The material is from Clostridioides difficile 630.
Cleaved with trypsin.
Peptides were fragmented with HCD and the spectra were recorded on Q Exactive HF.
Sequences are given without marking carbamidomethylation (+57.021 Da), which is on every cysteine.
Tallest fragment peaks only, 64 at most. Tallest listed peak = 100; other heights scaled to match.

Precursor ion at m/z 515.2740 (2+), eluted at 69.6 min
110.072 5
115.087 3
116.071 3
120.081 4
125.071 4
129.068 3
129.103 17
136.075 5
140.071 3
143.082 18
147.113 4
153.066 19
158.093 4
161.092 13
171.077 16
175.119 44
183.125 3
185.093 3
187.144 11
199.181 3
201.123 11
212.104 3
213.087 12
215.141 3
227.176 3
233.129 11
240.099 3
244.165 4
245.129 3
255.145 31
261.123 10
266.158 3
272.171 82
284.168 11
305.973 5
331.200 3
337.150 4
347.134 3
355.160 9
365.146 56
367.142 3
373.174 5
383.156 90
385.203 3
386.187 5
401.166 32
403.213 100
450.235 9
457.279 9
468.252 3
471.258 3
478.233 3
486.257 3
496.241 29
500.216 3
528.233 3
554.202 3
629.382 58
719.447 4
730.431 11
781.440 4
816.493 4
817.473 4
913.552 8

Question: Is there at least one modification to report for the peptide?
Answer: Yes. To be listed: cyclisation to pyroglutamate on the N-terminus.

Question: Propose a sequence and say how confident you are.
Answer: {"[-17.0265]-QTSTLLMPR": "confident"}

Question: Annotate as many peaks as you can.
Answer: y1-NH3 = 158.093, y1 = 175.119, a2 = 185.093, internal-TL-CO = 187.144, internal-LL-CO = 199.181, b2 = 213.087, internal-TL = 215.141, internal-LL = 227.176, y2-NH3 = 255.145, y2 = 272.171, a4 = 373.174, b4-H2O = 383.156, y3-H2O = 385.203, y3-NH3 = 386.187, b4 = 401.166, y3 = 403.213, b5-H2O = 496.241, y5 = 629.382, y6 = 730.431

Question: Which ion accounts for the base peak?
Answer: Peak at m/z 403.213, assigned y3: the last 3 residues (MPR), charge 1+.